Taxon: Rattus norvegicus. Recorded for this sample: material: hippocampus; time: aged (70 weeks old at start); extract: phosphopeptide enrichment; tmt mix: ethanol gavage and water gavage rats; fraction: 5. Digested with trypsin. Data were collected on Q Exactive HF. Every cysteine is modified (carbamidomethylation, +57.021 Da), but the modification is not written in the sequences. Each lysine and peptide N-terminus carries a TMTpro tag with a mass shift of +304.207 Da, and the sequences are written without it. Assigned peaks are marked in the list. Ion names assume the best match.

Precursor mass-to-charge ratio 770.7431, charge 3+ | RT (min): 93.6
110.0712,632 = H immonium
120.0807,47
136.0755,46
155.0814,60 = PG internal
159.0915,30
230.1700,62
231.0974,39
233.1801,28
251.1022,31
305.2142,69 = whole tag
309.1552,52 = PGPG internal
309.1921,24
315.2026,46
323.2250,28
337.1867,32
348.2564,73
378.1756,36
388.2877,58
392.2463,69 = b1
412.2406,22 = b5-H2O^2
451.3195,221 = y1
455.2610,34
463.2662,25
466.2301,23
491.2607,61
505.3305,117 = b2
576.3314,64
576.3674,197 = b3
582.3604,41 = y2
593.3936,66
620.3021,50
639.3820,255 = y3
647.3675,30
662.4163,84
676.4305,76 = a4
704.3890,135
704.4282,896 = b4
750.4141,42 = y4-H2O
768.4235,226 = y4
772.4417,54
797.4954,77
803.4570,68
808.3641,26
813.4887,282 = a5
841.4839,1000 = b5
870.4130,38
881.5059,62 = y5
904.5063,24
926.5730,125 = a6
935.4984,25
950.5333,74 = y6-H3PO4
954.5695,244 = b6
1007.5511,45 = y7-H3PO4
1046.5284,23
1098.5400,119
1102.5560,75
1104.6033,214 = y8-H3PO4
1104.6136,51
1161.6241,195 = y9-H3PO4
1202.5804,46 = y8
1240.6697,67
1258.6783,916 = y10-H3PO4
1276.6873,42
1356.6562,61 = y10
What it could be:
1. SLAQHIPGPGS[Phospho]IEGMK [secure]
Mods: phosphorylation on S11; Calculated mass: 2309.2100 Da; Bond coverage: 12 of 15; Protein: Syntaxin binding protein 5L (Stxbp5l, D3ZU84); Measured neutral mass: 2309.207 Da; Order not shown by the fragments: P7-G8, P9-S11